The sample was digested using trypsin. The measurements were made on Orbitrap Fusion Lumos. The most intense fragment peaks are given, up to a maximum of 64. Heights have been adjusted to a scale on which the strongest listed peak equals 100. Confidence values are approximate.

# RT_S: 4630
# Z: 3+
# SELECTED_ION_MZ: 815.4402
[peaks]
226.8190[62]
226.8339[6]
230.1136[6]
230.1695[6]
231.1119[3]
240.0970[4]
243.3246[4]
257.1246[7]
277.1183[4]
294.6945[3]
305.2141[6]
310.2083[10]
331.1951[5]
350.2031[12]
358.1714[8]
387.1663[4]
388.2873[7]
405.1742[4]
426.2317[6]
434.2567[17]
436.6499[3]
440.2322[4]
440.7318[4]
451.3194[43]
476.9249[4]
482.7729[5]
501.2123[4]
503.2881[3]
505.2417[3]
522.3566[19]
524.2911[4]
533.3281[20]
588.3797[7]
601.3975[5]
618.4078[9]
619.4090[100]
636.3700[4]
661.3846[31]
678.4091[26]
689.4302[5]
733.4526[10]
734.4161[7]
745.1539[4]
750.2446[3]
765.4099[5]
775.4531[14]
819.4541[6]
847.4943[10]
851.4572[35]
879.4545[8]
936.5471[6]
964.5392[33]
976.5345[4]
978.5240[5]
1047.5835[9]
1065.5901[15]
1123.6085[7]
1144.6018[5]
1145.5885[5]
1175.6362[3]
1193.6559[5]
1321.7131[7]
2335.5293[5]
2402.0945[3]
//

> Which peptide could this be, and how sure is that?
(tmtpro)-EVQW(kyn)LTQQFENNPAK(tmtpro)
Reliability: 90%

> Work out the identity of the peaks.
230.1136: internal TQ, 257.1246: internal QQ, 277.1183: internal FE, 305.2141: tag ion, 310.2083: y3²⁺, 358.1714: internal TQQ, 387.1663: internal QFE-H2O, 405.1742: internal QFE, 434.2567: b1, 451.3194: y1, 505.2417: internal TQQF, 522.3566: y2, 533.3281: b2, 601.3975: y3-H2O, 619.4090: y3, 661.3846: b3, 733.4526: y4, 847.4943: y5, 851.4572: b4, 936.5471: a5, 964.5392: b5, 976.5345: y6, 1047.5835: b6-H2O, 1065.5901: b6, 1123.6085: y7, 1175.6362: b7-H2O, 1193.6559: b7, 1321.7131: b8

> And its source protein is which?
oxoglutarate dehydrogenase (succinyl-transferring) (sucA, Q6MJP2), residues 140 to 154.

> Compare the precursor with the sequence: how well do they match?
Theory gives m/z 815.4404; the error is then -0.2 ppm.

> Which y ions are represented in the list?
y1, y2, y3, y4, y5, y6 and y7.

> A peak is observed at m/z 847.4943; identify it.
That peak, m/z 847.4943, is y5: the last 5 residues (NNPAK), charge 1+.